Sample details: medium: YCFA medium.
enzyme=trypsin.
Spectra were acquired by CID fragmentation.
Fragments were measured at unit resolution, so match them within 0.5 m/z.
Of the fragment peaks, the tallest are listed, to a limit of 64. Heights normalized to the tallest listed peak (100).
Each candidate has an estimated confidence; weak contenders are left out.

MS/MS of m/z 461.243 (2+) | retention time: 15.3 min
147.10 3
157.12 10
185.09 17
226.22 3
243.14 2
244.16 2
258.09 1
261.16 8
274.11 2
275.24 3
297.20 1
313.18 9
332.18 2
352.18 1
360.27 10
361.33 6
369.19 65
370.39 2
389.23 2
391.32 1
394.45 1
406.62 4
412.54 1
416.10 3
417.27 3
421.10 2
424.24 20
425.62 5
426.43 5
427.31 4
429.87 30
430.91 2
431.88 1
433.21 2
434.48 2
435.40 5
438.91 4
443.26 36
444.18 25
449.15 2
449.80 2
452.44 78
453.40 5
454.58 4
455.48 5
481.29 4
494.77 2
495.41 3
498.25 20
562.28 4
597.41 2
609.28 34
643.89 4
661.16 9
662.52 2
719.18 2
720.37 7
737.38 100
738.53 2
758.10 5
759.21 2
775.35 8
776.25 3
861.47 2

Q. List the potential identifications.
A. AIQNAYNK
Chance of being right: 0.99

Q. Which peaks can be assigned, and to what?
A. 147.10 -> y1, 261.16 -> y2, 424.24 -> y3, 609.28 -> y5, 737.38 -> y6, 369.19 -> y6++, 185.09 -> b2, 313.18 -> b3, 498.25 -> b5, 775.35 -> b7, 243.14 -> y2-H2O, 720.37 -> y6-NH3, 481.29 -> b5-NH3, 157.12 -> a2, 452.44 -> prec-H2O++, 738.53 -> y6 13C, 776.25 -> b7 13C

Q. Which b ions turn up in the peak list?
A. b2, b3, b5 and b7.

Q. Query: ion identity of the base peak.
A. The peak at m/z 737.38 is the ion y6, which here means the last 6 residues (QNAYNK), charge 1+.

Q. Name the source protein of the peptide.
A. Trigger factor (tig, A0A1M6FL79, Butyrivibrio fibrisolvens), residues 27 to 34.